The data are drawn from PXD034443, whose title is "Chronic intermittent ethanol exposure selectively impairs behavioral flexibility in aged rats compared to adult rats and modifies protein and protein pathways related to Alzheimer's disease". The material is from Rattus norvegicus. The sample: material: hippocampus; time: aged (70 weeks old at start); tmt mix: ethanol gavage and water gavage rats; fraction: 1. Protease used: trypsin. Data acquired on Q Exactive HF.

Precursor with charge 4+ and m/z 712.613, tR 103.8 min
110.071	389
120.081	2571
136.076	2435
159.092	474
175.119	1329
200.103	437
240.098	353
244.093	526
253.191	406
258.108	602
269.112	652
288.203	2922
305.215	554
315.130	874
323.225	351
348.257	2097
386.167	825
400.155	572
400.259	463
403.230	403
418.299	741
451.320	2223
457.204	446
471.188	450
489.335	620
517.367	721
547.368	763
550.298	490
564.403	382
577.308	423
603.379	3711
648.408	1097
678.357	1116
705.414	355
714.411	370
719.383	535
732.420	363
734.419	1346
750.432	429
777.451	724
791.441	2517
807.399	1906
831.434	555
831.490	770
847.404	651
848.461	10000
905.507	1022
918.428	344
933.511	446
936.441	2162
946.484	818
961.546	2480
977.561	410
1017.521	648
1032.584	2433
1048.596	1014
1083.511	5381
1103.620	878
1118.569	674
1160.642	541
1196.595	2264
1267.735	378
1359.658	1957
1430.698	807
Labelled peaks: imm. F = 120.081, imm. Y = 136.076, y1+ = 175.119, int(AAG) = 200.103, int(EQ-H2O) = 240.098, int(GAD) = 244.093, int(EQ) = 258.108, y2+ = 288.203, whole tag = 305.215, int(AGAD) = 315.130, y3+ = 403.230, b1+ = 418.299, b2+ = 489.335, y4+ = 550.298, b3+ = 603.379, y5+ = 678.357, b4+ = 734.419, b5+ = 791.441, y6+ = 807.399, b6-NH3+ = 831.434, b6+ = 848.461, y7-H2O+ = 918.428, y7+ = 936.441, b7+ = 961.546, b8+ = 1032.584, y8+ = 1083.511, b9+ = 1103.620, b10+ = 1160.642, y9+ = 1196.595, y10+ = 1359.658, y11+ = 1430.698
Candidate: (tmtpro)-LANMGGLAAGADAAYIFEEQFDIR
Confidence: 99%
Calculated mass: 2846.4234 Da | Intensity explained: 71% | Backbone bonds with an ion: 21 of 23 | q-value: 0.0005 | Protein match: ATP-dependent 6-phosphofructokinase, platelet type (Pfkp, P47860) | Location: 590-613 | Termini: one end was not made by the enzyme | Order taken from the database: A11-A13